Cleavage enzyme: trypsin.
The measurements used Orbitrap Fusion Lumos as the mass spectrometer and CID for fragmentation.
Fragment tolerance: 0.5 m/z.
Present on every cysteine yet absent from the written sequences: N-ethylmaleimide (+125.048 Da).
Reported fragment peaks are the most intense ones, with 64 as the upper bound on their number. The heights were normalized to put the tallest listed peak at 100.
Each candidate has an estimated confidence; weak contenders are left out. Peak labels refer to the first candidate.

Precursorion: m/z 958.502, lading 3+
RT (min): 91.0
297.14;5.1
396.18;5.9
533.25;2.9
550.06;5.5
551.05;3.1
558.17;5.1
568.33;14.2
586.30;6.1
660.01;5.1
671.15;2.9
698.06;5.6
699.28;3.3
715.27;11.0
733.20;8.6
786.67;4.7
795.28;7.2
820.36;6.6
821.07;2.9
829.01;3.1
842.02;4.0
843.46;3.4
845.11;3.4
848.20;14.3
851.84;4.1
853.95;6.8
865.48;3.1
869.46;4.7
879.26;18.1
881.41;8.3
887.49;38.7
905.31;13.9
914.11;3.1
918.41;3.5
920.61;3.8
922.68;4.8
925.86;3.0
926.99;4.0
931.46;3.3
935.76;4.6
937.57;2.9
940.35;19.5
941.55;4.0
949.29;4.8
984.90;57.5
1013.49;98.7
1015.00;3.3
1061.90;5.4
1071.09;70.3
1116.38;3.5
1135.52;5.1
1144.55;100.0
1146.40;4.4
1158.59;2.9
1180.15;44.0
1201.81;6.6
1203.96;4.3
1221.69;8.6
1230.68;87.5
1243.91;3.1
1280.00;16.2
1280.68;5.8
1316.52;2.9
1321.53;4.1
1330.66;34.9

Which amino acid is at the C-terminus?
Residue: lysine (K).

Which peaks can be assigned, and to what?
b4-H2O+ 396.18 | y5+ 558.17 | b6-H2O+ 568.33 | b6+ 586.30 | b7-H2O+ 715.27 | b7+ 733.20 | y15++ 795.28 | b8+ 848.20 | y17++ 879.26 | y26-H2O+++ 881.41 | y26+++ 887.49 | b9+ 905.31 | y19++ 984.90 | y20++ 1013.49 | y21++ 1071.09 | b11+ 1116.38 | y22++ 1144.55 | b23++ 1158.59 | y23++ 1180.15 | y24-H2O++ 1221.69 | y24++ 1230.68 | y25++ 1280.00 | y26++ 1330.66

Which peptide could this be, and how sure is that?
NVTVTAFDGPNPAGNVGVQINHISPINK
Probability correct: 0.99

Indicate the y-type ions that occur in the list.
y5, y15, y17, y19, y20, y21, y22, y23, y24, y25 and y26.